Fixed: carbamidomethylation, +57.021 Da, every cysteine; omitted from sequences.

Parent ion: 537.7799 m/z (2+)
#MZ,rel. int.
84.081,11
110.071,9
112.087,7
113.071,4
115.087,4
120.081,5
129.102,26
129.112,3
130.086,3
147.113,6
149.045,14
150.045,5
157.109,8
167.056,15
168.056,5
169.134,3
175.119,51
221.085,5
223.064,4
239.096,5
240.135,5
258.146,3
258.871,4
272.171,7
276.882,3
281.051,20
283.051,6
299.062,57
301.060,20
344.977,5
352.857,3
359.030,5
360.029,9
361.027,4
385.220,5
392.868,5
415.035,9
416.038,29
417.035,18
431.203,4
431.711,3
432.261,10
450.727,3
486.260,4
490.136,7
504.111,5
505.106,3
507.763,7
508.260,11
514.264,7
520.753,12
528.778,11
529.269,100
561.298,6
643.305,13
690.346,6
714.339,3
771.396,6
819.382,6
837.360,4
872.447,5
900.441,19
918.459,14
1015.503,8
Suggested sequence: RVEEEKER 99%
Chemical formula: C43H75N15O17
Precursor error: -1.2 ppm
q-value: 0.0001
Measured neutral mass: 1073.545 Da
Residues the ladder does not order: none
Annotated peaks:
- imm. K-NH3, 84.081
- imm. R-NH3, 112.087
- a1, 129.112
- y1-H2O, 157.109
- y1, 175.119
- b3, 385.220
- y3, 432.261
- b7^2+, 450.727
- b4, 514.264
- p-H2O^2+, 528.778
- p-NH3^2+, 529.269
- y4, 561.298
- b5, 643.305
- y5, 690.346
- b6, 771.396
- y6, 819.382
- a7, 872.447
- b7, 900.441
- y7, 918.459

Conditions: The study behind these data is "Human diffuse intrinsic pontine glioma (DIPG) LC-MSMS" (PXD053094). The specimen is from Homo sapiens. The enzyme used for digestion was trypsin. For these measurements the instrument was Q Exactive HF and fragmentation was done by HCD.